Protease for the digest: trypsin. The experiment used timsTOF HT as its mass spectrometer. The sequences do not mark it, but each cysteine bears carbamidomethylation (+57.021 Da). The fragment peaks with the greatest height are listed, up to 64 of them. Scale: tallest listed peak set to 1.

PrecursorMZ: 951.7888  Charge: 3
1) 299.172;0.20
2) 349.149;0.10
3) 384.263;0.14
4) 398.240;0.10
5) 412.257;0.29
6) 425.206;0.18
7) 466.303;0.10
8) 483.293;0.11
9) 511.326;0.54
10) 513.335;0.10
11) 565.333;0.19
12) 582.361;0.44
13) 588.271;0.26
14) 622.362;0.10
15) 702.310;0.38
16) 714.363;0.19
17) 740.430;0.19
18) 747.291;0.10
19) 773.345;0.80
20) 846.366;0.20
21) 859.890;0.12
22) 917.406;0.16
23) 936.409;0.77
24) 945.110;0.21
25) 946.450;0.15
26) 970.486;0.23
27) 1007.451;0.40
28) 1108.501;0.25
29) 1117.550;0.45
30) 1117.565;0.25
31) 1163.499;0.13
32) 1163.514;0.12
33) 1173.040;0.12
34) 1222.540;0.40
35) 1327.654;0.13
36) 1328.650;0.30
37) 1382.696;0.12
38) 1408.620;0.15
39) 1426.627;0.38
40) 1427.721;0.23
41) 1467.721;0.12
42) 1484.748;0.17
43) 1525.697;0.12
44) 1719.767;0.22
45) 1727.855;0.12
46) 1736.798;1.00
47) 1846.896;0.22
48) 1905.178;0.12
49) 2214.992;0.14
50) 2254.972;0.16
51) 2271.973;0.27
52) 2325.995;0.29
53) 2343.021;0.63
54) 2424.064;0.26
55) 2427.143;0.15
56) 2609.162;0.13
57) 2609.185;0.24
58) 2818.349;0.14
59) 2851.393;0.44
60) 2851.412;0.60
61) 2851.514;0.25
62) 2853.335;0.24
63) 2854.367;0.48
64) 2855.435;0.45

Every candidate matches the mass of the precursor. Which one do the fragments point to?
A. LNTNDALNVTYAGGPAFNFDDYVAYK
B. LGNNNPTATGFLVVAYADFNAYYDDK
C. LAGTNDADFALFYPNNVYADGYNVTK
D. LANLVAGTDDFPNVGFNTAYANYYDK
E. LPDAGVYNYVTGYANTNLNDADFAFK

Candidate D. In terms of matched b and y ions, the counts are 0 for A, 0 for B, 0 for C, 25 for D and 0 for E.

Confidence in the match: 0.99
Annotation: b3 at 299.172 | int YAN at 349.149 | a4 at 384.263 | int ANLV at 398.240 | b4 at 412.257 | y3 at 425.206 | b5 at 511.326 | b6-NH3 at 565.333 | b6 at 582.361 | y4 at 588.271 | b7-NH3 at 622.362 | y5 at 702.310 | b8 at 740.430 | y6 at 773.345 | y15-H2O^2 at 859.890 | y7 at 936.409 | b10 at 970.486 | y8 at 1007.451 | y9 at 1108.501 | b11 at 1117.550 | y21-NH3^2 at 1163.499 | y10 at 1222.540 | b13 at 1328.650 | y12-H2O at 1408.620 | y12 at 1426.627 | b14 at 1427.721 | b15-NH3 at 1467.721 | b15 at 1484.748 | y13 at 1525.697 | y15-NH3 at 1719.767 | b17-H2O at 1727.855 | y15 at 1736.798 | b18 at 1846.896 | y19 at 2214.992 | y20-NH3 at 2254.972 | y20 at 2271.973 | y21-NH3 at 2325.995 | y21 at 2343.021 | y22-H2O at 2424.064 | prec at 2853.335